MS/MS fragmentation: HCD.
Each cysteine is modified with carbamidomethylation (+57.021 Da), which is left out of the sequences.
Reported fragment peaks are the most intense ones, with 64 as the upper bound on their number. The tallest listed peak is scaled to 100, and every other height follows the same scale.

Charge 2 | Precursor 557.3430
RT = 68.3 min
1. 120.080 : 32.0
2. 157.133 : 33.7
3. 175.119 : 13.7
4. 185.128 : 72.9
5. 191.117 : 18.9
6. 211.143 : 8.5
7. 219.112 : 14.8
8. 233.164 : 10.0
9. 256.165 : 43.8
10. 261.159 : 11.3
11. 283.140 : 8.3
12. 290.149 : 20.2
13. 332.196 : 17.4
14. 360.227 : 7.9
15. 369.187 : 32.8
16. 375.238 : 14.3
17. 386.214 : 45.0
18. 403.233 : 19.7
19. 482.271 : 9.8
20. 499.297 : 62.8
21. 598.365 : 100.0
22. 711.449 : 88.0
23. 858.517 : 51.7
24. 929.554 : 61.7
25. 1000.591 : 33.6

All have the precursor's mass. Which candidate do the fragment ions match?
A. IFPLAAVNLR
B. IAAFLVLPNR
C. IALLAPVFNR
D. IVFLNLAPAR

B
Count of matched b and y ions: 3 for A, 11 for B, 4 for C and 3 for D.

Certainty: 99%
Fragment matches: Imm-F 120.08, a2 157.13, y1 175.12, b2 185.13, int. AF-CO 191.12, int. LP 211.14, int. AF 219.11, int. FL-CO 233.16, b3 256.17, int. FL 261.16, int. AAF 290.15, int. AFL 332.20, int. FLV 360.23, y3-NH3 369.19, a4 375.24, y3 386.21, b4 403.23, y4-NH3 482.27, y4 499.30, y5 598.37, y6 711.45, y7 858.52, y8 929.55, y9 1000.59